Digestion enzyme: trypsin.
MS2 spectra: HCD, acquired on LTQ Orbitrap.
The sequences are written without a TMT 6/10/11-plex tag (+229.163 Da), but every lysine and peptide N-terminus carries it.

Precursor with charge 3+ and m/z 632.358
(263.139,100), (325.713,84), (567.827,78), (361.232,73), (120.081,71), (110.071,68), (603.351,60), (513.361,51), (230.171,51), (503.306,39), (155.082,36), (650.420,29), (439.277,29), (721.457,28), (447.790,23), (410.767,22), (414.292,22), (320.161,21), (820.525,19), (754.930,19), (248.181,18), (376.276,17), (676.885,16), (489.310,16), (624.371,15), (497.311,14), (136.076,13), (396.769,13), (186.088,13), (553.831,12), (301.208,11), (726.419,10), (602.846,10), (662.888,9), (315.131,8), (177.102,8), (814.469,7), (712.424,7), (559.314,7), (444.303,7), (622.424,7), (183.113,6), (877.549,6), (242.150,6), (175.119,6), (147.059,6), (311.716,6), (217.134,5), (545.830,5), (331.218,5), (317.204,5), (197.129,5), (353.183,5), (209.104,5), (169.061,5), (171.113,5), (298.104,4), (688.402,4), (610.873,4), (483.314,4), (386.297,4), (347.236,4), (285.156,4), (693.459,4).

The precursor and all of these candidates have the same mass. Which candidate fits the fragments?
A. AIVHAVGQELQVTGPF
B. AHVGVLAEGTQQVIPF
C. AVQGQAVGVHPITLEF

Best fit: A
How many b and y ions does each candidate match? 17 for A, 5 for B and 1 for C.

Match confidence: 99%
Ion assignments:
| m/z | ion |
|---|---|
| 110.071 | Imm-H |
| 120.081 | Imm-F |
| 155.082 | int GP |
| 171.113 | int AV |
| 186.088 | int GQ |
| 209.104 | int HA |
| 230.171 | cleaved tag |
| 242.150 | int LQ |
| 263.139 | y2+ |
| 285.156 | int VGQ |
| 301.208 | b1+ |
| 315.131 | int GQE |
| 320.161 | y3+ |
| 325.713 | b4++ |
| 361.232 | b5++ |
| 386.297 | a2+ |
| 410.767 | b6++ |
| 414.292 | b2+ |
| 439.277 | b7++ |
| 503.306 | b8++ |
| 513.361 | b3+ |
| 559.314 | b9-NH3++ |
| 567.827 | b9++ |
| 622.424 | a4+ |
| 624.371 | b10++ |
| 650.420 | b4+ |
| 688.402 | b11++ |
| 693.459 | a5+ |
| 721.457 | b5+ |
| 820.525 | b6+ |
| 877.549 | b7+ |